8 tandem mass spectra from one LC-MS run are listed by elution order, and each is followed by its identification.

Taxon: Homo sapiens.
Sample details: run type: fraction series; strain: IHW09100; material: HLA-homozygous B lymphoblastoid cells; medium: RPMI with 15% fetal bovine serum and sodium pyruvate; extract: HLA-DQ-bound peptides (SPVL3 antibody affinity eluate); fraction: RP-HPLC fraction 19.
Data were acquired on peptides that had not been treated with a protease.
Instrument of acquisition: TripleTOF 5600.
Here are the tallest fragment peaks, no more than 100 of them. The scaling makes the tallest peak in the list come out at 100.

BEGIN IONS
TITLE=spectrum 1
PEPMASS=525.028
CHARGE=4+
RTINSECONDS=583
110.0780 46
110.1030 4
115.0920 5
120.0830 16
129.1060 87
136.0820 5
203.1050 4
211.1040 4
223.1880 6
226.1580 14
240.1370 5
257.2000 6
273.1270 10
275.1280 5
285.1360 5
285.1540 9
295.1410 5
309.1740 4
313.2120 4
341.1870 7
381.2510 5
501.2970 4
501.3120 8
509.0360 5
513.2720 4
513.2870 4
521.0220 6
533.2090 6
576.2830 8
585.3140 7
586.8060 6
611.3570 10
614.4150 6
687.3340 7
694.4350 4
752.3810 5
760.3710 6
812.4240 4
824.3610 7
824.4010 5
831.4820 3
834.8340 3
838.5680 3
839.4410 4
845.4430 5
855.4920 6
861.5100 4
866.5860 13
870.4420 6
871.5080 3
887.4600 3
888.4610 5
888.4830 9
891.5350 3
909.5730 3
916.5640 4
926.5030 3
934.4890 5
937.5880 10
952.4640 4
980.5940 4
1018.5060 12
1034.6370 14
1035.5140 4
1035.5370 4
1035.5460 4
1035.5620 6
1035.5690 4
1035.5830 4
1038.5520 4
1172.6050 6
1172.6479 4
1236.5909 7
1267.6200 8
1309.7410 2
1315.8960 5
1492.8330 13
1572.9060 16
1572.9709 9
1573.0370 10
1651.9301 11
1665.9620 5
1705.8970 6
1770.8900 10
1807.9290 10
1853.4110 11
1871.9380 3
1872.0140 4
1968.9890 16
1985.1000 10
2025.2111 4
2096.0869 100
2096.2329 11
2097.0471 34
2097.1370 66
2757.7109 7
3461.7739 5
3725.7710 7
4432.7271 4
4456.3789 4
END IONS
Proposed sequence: KPTNGIIHHFKTM(ox)HRYT
Est. probability: 90%
Elemental formula: C94H145N29O24S; Organism: Homo sapiens
Fragment annotation:
y16	1968.99
immonium F	120.08
b2	226.16
b6	611.36
y15-CH4SO	1807.93
y14	1770.89
y4	576.28
y9	1236.59
y10(2+)	687.33
y6	824.36
y6-CH4SO	760.37
y9-CH4SO	1172.61
b13-H2O(2+)	752.38
y7-H2O	934.49
y7-CH4SO	888.46
y8-CH4SO	1035.54
b8	861.51
y7	952.46
y15	1871.94

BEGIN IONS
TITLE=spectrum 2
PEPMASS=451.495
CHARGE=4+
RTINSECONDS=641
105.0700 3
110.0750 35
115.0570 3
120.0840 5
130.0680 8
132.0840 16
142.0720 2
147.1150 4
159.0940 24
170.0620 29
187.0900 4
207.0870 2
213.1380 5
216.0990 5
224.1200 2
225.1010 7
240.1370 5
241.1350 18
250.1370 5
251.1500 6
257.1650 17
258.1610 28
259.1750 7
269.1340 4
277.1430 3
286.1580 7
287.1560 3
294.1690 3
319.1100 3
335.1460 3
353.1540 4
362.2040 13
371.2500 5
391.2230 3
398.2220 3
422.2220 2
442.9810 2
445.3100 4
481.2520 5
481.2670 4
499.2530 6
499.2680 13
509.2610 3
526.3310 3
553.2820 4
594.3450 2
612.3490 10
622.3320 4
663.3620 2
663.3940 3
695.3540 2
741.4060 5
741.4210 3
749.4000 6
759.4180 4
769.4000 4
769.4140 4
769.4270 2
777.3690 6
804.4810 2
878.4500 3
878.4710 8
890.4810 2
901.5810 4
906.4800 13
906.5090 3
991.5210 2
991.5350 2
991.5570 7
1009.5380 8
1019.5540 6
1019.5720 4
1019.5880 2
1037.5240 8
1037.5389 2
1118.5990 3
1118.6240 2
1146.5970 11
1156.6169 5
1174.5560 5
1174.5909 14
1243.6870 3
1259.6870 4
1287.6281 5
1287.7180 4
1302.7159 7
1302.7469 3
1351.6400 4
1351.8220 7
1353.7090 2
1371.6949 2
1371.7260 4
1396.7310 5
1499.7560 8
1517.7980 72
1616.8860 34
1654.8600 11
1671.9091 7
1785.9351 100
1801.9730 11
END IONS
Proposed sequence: WVSQHRLFHLHSQK
Est. probability: 99%
Elemental formula: C83H123N27O19; Organism: Homo sapiens
Fragment annotation:
y12	1517.80
y13	1616.89
a2	258.16
immonium W	159.09
y4-H2O(2+)	241.14
y2-H2O	257.17
b9-NH3	1174.59
y4	499.27
y3	362.20
y5	612.35
y7-H2O	878.47
y8	1009.54
y12-H2O	1499.76
y10	1302.72
b2	286.16
y8-H2O	991.56
b6-NH3	777.37
y6	749.40
y4(2+)	250.14
b11(3+)	481.25
y1	147.12
int. SQH	353.15
y12(2+)	759.42
b10-NH3	1287.72
int. SQH-H2O	335.15
int. LFH	398.22
b2 13C	287.16
int. SQHR	509.26
y5-H2O	594.35
b8-NH3	1037.54
b7-NH3	890.48
int. QHR	422.22

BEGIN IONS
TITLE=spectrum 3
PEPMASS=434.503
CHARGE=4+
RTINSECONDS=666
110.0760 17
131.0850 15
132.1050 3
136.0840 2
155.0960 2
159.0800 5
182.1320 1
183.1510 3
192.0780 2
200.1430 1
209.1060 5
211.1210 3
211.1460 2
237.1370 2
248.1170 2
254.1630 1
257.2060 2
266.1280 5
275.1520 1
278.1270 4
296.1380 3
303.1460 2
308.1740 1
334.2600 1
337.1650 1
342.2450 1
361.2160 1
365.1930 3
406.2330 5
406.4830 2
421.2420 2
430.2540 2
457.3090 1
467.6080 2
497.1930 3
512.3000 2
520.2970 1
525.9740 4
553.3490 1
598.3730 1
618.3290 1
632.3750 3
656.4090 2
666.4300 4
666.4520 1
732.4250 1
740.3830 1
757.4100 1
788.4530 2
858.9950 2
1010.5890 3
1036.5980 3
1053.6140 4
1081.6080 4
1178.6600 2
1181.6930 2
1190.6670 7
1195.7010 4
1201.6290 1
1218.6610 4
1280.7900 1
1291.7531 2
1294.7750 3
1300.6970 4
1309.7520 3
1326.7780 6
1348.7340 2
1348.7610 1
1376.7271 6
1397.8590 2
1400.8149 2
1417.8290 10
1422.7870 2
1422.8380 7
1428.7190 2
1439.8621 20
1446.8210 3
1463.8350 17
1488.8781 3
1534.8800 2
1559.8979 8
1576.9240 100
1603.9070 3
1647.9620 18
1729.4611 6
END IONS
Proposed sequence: SAHQVARYRPRAPII
Est. probability: 98%
Elemental formula: C77H127N27O19; Organism: Homo sapiens
Fragment annotation:
y13	1576.92
y12	1439.86
y14	1647.96
a2	131.09
y13-NH3	1559.90
y12-NH3	1422.84
b12-NH3	1376.73
b2	159.08
int. AH	209.11
int. HQ	266.13
b3-H2O	278.13
y6	666.43
y10-NH3	1195.70
int. HQV	365.19
y11-NH3	1294.78
b14	1603.91
y1	132.11
b3	296.14
int. PI-CO	183.15
prec-NH3(4+)	430.25
y11(2+)	656.41
int. PI	211.15
int. RP	254.16
int. AHQ	337.17
y10-NH3(2+)	598.37
y3	342.25

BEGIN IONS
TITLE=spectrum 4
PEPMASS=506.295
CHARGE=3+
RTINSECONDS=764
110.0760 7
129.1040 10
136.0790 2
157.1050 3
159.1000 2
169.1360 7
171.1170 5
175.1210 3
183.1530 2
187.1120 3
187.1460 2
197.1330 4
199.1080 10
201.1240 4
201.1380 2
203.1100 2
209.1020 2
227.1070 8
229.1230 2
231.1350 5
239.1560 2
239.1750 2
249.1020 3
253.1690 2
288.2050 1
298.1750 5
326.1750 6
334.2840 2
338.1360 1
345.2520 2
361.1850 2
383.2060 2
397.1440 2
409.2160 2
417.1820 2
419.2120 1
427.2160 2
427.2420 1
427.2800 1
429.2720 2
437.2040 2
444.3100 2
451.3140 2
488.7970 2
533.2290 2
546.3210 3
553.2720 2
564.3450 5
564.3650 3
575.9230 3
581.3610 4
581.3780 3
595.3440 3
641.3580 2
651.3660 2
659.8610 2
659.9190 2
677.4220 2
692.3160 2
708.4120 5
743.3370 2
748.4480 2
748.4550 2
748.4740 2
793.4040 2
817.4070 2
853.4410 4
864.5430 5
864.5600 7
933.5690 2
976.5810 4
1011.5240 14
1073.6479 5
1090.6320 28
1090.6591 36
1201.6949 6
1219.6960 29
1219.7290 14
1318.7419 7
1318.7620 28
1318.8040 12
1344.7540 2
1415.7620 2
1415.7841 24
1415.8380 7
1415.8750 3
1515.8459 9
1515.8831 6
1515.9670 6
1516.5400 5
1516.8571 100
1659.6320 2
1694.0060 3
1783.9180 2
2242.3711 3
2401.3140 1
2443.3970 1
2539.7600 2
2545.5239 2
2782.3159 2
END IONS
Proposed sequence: TPVEPEVAIHRIR
Est. probability: 99%
Elemental formula: C67H113N21O19; Organism: Homo sapiens
Fragment annotation:
prec	1516.86
y9	1090.66
y10	1219.70
y11	1318.76
b2	199.11
y7	864.56
y12	1415.84
y10-H2O	1201.69
int. PVE	326.18
y12(2+)	708.41
y4-NH3	564.35
b3	298.18
y9-NH3	1073.65
a2	171.12
y4	581.36
y8-NH3	976.58
y1	175.12
y11-NH3(2+)	651.37
b4	427.22
y5-NH3	677.42
y11(2+)	659.86
b4-H2O	409.22
y8-NH3(2+)	488.80
y3	444.31
y6-NH3	748.46
y3-NH3	427.28
y2	288.21

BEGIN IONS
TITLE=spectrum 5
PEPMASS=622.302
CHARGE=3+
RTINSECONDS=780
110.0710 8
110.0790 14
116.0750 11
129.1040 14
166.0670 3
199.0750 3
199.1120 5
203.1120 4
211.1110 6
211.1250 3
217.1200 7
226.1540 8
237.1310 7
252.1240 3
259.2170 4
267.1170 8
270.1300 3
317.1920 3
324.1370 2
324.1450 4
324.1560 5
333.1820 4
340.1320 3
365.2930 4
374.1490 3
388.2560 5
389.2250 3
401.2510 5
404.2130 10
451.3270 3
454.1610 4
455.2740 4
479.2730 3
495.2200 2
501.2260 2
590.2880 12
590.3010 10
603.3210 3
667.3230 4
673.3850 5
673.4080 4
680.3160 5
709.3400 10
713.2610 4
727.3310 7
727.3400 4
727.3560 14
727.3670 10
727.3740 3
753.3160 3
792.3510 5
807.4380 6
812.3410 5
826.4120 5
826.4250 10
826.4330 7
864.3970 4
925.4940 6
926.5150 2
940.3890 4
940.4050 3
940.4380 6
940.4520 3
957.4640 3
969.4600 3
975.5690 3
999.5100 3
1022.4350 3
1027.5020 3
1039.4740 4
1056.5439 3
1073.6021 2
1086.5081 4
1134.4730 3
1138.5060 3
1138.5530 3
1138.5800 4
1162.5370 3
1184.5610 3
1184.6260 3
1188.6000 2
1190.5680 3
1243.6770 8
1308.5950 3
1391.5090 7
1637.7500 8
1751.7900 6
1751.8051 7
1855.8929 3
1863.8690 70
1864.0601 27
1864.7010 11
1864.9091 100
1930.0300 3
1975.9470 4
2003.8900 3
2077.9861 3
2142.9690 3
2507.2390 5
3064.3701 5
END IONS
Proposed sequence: LNDSHNQMVVHWAGEK
Est. probability: 99%
Elemental formula: C80H121N25O25S; Organism: Homo sapiens
Fragment annotation:
prec	1864.91
y1-H2O	129.10
y6	727.36
y5	590.29
y7	826.43
y6-H2O	709.34
y4	404.21
y14	1637.75
immonium H	110.07
y15	1751.79
y8	925.49
b2-NH3	211.11
b7-NH3	792.35
b9	1039.47
b8	940.39
y3	333.18
y10	1184.56
y9	1056.54
b10	1138.55
b9-NH3	1022.44

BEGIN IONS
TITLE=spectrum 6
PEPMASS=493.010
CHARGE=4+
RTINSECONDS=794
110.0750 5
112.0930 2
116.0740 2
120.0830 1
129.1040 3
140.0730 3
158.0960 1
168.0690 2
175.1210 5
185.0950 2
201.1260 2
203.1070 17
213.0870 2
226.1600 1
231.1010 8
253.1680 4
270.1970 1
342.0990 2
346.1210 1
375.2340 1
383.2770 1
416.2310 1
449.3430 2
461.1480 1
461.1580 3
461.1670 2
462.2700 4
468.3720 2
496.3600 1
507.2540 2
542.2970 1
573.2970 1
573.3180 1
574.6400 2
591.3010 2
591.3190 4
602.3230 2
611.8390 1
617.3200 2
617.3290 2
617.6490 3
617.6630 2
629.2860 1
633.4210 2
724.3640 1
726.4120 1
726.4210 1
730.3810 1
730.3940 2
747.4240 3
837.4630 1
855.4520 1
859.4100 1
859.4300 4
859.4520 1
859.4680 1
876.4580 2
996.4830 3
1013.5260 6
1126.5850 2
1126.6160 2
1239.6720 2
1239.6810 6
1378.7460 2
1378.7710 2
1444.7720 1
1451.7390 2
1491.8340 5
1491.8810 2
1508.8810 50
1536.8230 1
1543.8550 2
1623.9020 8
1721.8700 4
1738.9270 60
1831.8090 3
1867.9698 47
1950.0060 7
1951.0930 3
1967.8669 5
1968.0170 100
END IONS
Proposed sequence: TEDDLRLIHERESSIR
Est. probability: 99%
Elemental formula: C81H137N27O30; Organism: Homo sapiens
Fragment annotation:
y14	1738.93
y12	1508.88
y15	1867.97
a2	203.11
y13	1623.90
b2	231.10
y10	1239.68
y8	1013.53
y1	175.12
y12-NH3	1491.83
y14-NH3	1721.87
y4	462.27
y7-NH3	859.43
y6	747.42
y8-NH3	996.48
y5	591.30
b2-H2O	213.09
y8(2+)	507.25
b11	1378.75
y9	1126.59
y7	876.46
int. SI	201.13
b4	461.15
y2-H2O	270.20
y6-NH3	730.38
int. LRL	383.28
int. LRLI	496.36
y5-H2O	573.30
b3	346.12
y1-NH3	158.10
y3	375.23
y10-NH3(2+)	611.84

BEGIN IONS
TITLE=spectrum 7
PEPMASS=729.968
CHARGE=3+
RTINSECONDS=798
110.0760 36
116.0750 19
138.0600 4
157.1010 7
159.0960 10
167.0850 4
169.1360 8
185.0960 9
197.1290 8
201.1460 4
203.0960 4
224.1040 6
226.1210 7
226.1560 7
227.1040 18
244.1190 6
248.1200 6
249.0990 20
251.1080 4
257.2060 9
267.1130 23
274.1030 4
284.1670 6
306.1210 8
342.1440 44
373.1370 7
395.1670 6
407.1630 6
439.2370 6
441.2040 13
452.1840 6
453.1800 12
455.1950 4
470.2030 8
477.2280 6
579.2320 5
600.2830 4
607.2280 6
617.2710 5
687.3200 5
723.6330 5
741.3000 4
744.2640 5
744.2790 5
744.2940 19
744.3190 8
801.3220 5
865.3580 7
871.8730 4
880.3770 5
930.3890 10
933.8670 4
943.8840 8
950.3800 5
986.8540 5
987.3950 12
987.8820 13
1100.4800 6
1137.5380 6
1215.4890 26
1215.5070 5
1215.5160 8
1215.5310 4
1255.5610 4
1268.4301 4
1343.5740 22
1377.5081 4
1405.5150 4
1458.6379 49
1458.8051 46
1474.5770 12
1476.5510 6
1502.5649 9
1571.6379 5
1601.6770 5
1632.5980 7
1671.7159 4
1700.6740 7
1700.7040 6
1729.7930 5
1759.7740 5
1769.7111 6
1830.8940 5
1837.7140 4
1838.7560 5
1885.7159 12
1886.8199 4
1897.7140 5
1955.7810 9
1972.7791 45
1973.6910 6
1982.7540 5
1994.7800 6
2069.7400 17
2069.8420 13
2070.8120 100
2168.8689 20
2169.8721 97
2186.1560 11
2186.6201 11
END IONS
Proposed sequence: EHGFQDSELGDPCGEQPDLD
Est. probability: 90%
Elemental formula: C90H130N24O38S; Organism: Homo sapiens
Fragment annotation:
b11	1215.49
b2	267.11
b2-H2O	249.10
b4-H2O(2+)	227.10
y4-H2O	441.20
b4-H2O	453.18
y14	1474.58
b8	930.39
b3-H2O	306.12
y16-NH3	1700.67
b16(2+)	865.36
b10	1100.48
y15-H2O	1571.64
b7	801.32
b15	1601.68

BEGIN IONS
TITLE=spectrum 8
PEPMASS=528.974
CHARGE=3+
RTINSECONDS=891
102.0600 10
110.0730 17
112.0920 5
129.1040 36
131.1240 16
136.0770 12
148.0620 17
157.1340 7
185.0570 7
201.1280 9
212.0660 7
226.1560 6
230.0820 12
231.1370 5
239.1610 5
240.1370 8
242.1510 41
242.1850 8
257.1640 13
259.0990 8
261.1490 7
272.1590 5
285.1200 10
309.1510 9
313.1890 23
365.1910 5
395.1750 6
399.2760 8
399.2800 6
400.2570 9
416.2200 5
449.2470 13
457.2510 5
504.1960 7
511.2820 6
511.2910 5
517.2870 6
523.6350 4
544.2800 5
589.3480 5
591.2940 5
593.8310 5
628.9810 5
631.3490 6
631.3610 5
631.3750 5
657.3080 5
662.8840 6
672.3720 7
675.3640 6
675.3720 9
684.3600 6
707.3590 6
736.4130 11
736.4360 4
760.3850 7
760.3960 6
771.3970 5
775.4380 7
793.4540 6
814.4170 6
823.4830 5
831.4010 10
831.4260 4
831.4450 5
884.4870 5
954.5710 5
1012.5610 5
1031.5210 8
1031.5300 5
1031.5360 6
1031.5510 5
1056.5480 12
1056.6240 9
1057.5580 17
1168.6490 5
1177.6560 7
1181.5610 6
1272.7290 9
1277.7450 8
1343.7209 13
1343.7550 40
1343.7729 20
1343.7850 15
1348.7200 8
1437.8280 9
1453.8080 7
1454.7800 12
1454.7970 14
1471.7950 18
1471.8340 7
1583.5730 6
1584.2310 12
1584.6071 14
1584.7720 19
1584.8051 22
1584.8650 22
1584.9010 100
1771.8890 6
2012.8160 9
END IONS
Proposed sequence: IQAIKSLAEKQNLE
Est. probability: 99%
Elemental formula: C69H121N19O23; Organism: Homo sapiens
Fragment annotation:
prec	1584.90
b2	242.15
y12	1343.76
b3	313.19
y13	1471.80
y1	148.06
y13-NH3	1454.78
y13(2+)	736.41
y11	1272.73
b13	1437.83
int. AIKS	400.26
y13-H2O	1453.81
y12(2+)	672.37
y2	261.15
y6	760.39
b12(2+)	662.88
y9	1031.54
y5	631.35
y7-NH3	814.42
y7(2+)	416.22
b9	954.57
int. SLA	272.16
y7	831.43